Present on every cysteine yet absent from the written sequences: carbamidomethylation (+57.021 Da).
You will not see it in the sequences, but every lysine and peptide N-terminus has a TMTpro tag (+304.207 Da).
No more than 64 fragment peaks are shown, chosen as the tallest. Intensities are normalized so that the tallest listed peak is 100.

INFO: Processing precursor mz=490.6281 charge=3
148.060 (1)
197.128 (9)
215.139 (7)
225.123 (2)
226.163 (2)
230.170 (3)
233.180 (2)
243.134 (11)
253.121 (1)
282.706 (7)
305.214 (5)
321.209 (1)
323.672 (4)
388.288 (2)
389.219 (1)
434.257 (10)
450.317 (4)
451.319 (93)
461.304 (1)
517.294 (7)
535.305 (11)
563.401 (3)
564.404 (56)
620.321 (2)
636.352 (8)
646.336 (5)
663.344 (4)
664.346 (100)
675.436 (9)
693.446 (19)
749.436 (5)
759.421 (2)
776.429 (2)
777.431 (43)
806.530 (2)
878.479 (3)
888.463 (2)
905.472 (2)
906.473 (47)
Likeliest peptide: ETELELK
Conf.: high, 99%
Runners-up: -
Mods: only the fixed ones; Elemental formula: C53[13C]14H114N10[15N]4O21; Precursor error: -0.6 ppm; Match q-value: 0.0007; From protein: Septin-8 (Septin8, Q8CHH9); Taxon: Mus musculus; Order taken from the database: none
Assigned peaks: 215.14: internal EL-CO; 225.12: internal EL-H2O; 226.16: y1++; 243.13: internal EL; 282.71: y2++; 305.21: tag ion; 434.26: b1; 451.32: y1; 517.29: b2-H2O; 535.31: b2; 564.40: y2; 636.35: a3; 646.34: b3-H2O; 664.35: b3; 675.44: y3-H2O; 693.45: y3; 749.44: a4; 759.42: b4-H2O; 777.43: b4; 806.53: y4; 878.48: a5; 888.46: b5-H2O; 906.47: b5

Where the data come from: Sampled organism(s): Mus musculus. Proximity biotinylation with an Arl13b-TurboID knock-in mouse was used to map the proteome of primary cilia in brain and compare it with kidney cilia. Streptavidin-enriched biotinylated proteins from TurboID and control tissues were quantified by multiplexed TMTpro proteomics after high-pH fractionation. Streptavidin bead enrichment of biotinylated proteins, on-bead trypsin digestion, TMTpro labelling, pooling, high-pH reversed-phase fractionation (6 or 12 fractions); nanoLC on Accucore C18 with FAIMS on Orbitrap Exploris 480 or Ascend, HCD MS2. Conditions of this sample: extract: streptavidin-enriched biotinylated proteins; fraction: fraction 1. Proteins were cut into peptides with trypsin. These are HCD spectra.